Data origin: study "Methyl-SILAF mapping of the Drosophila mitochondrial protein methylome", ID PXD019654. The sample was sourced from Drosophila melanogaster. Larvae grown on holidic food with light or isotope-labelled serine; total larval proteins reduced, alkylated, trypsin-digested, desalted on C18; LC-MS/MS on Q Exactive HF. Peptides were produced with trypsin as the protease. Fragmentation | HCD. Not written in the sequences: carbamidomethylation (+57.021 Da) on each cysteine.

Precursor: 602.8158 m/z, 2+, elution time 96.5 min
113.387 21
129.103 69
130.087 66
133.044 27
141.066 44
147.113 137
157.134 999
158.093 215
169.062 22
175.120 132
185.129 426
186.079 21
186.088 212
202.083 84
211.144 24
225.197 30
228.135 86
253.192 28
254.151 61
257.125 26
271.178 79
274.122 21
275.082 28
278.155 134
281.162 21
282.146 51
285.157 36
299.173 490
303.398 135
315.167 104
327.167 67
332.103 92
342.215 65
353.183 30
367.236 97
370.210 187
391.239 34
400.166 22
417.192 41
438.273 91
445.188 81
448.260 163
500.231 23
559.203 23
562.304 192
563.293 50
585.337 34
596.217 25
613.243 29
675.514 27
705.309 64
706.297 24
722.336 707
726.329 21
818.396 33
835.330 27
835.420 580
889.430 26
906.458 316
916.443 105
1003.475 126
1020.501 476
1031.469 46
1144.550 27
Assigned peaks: 147.113 y1, 278.155 y2, 391.239 y3, 448.260 y4, 562.304 y5, 722.336 y6, 835.420 y7, 906.458 y8, 1020.501 y9, 185.129 b2, 299.173 b3, 370.210 b4, 129.103 y1-H2O, 130.087 y1-NH3, 705.309 y6-NH3, 818.396 y7-NH3, 889.430 y8-NH3, 1003.475 y9-NH3, 281.162 b3-H2O, 282.146 b3-NH3, 353.183 b4-NH3, 157.134 a2, 271.178 a3, 342.215 a4, 158.093 int. NA-CO, 186.088 int. NA, 228.135 int. LN, 274.122 int. LC, 275.082 int. CN, 285.157 int. NGL, 332.103 int. CNG, 445.188 int. LCNG, 133.044 imm C(cam)
Suggested sequence: ALNALCNGLMK (confidence 99%)
Elemental formula: C50H89N15O15S2; Error: +5.5 ppm; Explained intensity: 81%; Bonds covered: 9 of 10; Source protein: Probable enoyl-CoA hydratase, mitochondrial (Echs1, Q7JR58); Protein positions: 62-72; Organism: Drosophila melanogaster; Precursor neutral mass: 1203.617 Da; Residues whose order the peaks leave open: A1-L2